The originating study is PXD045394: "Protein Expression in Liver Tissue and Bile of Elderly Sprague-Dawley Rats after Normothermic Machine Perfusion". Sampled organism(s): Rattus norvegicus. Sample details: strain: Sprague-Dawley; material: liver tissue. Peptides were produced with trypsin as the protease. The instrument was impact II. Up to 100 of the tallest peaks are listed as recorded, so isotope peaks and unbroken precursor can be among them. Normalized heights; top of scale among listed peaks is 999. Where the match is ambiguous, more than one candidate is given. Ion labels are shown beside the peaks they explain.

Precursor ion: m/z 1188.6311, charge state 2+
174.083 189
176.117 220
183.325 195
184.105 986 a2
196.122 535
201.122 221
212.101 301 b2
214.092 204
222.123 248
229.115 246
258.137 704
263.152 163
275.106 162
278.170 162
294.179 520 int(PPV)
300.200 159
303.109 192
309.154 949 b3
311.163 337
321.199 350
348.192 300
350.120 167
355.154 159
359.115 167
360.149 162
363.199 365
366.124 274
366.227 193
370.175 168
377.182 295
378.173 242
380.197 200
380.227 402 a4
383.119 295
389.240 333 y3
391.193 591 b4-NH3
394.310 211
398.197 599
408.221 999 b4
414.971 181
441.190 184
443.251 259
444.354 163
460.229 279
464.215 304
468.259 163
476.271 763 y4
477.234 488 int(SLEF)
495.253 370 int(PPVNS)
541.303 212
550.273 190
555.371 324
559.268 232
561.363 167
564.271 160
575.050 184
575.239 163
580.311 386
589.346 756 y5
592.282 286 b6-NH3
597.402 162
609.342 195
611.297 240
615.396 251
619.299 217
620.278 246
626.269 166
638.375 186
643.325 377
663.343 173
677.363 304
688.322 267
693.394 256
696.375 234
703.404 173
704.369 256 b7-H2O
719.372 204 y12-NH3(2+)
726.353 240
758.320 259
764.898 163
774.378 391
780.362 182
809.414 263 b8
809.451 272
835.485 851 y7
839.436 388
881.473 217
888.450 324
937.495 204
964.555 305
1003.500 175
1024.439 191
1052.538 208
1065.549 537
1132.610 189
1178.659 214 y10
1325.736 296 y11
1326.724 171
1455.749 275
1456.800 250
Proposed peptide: NPPVNSLSLEFLTEFVISLEK (confidence 99%)
Mods: none
Chemical formula: C110H174N24O34
Matched intensity: 33%
Backbone bonds with an ion: 10 of 20
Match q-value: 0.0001
From protein: Enoyl-CoA delta isomerase 1, mitochondrial (Eci1, P23965)
Residues: 51-71
Measured neutral mass: 2375.248 Da